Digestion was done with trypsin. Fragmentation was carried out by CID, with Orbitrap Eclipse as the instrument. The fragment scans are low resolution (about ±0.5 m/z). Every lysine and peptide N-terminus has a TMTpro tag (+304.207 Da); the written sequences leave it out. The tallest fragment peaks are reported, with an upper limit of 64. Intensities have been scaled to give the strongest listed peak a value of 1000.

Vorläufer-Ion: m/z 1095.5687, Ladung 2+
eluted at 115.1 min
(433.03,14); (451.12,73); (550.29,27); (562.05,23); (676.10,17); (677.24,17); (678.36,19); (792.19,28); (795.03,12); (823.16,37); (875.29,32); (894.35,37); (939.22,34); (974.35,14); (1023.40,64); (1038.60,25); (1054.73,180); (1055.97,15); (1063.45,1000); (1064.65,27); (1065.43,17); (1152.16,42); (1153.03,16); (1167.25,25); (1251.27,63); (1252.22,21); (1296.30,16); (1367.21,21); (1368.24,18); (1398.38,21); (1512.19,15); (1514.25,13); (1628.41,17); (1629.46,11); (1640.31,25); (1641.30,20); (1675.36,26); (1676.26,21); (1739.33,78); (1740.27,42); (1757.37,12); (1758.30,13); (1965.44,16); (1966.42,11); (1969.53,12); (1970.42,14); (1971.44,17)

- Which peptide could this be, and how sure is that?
  QENFAEEVM[+15.9949]NQVK
ID confidence: 0.99

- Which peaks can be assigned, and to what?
  451.12 = y1, 550.29 = y2, 562.05 = b2, 792.19 = y4, 823.16 = b4, 894.35 = b5, 939.22 = y5, 1023.40 = b6, 1152.16 = b7, 1153.03 = b7 isotope, 1167.25 = y7, 1251.27 = b8, 1252.22 = b8 isotope, 1398.38 = b9, 1640.31 = b11, 1641.30 = b11 isotope

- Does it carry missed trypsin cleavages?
  No site was missed.

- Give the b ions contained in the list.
  b2, b4, b5, b6, b7, b8, b9 and b11.

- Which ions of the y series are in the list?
  y1, y2, y4, y5 and y7.

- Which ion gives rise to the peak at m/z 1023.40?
  The peak at m/z 1023.40 is b6: the first 6 residues (QENFAE), charge 1+.